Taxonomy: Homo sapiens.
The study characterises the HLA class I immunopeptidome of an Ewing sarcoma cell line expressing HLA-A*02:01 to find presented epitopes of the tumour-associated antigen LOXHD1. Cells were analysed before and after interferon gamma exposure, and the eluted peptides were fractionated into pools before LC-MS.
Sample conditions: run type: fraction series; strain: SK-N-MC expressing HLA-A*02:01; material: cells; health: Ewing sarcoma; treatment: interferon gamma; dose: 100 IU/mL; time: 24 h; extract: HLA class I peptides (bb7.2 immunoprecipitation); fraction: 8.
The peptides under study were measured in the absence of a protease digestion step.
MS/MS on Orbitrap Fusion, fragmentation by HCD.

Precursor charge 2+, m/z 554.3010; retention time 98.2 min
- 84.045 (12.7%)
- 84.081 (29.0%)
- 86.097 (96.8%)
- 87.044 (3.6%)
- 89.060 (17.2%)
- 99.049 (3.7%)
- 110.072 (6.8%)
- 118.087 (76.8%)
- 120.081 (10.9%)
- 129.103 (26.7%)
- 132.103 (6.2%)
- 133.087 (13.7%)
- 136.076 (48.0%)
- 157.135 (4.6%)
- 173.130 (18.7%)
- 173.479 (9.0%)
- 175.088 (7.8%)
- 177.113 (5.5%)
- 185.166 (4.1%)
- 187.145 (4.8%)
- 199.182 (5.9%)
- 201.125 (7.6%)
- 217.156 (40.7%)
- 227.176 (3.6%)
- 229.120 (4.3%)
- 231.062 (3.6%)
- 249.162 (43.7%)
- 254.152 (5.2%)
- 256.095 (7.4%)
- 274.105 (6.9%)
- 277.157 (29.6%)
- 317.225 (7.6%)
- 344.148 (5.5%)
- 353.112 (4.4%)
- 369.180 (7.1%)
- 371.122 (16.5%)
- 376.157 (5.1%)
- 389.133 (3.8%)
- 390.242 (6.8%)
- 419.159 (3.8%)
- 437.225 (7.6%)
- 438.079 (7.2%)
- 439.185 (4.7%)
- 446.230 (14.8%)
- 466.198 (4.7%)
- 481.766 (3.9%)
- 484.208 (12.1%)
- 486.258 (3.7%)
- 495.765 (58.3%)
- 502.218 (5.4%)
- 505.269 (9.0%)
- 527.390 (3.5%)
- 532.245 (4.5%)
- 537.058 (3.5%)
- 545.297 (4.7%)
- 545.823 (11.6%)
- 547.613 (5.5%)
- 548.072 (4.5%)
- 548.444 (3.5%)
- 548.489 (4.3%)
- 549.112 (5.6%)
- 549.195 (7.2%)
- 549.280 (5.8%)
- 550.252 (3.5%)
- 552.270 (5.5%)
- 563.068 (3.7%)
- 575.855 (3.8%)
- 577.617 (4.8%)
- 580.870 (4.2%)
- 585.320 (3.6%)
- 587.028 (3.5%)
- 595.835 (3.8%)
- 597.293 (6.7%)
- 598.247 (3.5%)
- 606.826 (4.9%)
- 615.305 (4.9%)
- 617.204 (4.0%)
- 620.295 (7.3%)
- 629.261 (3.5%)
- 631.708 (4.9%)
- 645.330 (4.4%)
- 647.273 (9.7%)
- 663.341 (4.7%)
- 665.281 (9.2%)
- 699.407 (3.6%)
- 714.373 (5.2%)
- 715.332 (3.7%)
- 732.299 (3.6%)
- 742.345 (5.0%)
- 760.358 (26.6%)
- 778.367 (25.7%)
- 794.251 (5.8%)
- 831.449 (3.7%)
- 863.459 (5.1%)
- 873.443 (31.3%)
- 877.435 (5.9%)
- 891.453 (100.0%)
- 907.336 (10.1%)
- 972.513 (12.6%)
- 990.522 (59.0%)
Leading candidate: YLLDDGTLVV
Confidence: near certain, 99%
Modifications: none
Monoisotopic mass: 1106.5859 Da
Error: +1.4 ppm
Bonds covered: 7 of 9
Species: Homo sapiens
Measured neutral mass: 1106.587 Da
Residues whose order the peaks leave open: Y1-L2, G6-T7
Fragment ions: 86.097 immonium L/I, 118.087 y1, 136.076 immonium Y, 199.182 int(LL-CO), 201.125 int(LD-CO), 217.156 y2, 227.176 int(LL), 229.120 int(LD), 231.062 int(DD), 249.162 a2, 256.095 int(DGT-H2O), 274.105 int(DGT), 277.157 b2, 344.148 int(LDD), 389.133 int(DDGT), 390.242 b3, 505.269 b4, 545.297 precursor-H2O++, 620.295 b5, 760.358 b7-H2O, 778.367 b7, 831.449 y8, 863.459 a8, 873.443 b8-H2O, 891.453 b8, 972.513 b9-H2O, 990.522 b9